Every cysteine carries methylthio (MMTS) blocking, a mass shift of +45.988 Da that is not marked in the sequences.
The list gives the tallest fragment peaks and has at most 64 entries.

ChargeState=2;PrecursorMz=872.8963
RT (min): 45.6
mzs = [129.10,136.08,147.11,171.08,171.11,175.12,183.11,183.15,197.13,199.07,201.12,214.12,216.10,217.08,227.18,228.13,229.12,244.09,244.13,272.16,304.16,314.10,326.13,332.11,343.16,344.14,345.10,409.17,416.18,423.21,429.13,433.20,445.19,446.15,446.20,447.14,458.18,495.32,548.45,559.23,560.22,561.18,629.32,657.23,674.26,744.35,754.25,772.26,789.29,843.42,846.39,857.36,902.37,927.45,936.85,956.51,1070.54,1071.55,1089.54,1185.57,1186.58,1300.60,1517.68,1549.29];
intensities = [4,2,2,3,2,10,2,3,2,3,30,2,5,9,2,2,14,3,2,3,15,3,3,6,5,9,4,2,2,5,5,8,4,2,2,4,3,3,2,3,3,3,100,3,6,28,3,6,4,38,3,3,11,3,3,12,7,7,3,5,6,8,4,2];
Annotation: y1 = 175.12 | int(PV) = 197.13 | int(DT-H2O) = 199.07 | a2 = 201.12 | int(DT) = 217.08 | int(NI) = 228.13 | b2 = 229.12 | y2 = 304.16 | int(DTD-H2O) = 314.10 | b3-H2O = 326.13 | int(DTD) = 332.11 | int(DNI) = 343.16 | b3 = 344.14 | int(DDN) = 345.10 | y3-NH3 = 416.18 | y3 = 433.20 | b4 = 445.19 | int(TDDN) = 446.15 | int(DTDD) = 447.14 | int(DDNI) = 458.18 | b5 = 560.22 | y5 = 629.32 | b6-H2O = 657.23 | y6 = 744.35 | b7-NH3 = 772.26 | b7 = 789.29 | y7 = 843.42 | b8 = 902.37 | y8 = 956.51 | y10 = 1185.57 | y10 13C = 1186.58 | y11 = 1300.60
Rank 1: DLDTDDNIVDPVEER 99%
Mods: none; Calculated mass: 1743.7799 Da; Bonds covered: 11 of 14; Neutral mass: 1743.778 Da; Order not fixed by the main ion series: D1-L2, D6-N7, P11-V12

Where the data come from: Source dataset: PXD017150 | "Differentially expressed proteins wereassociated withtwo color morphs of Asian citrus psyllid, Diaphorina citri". Source species: Diaphorina citri. The peptides come from proteins digested with trypsin. Tandem mass spectra were obtained on Q Exactive.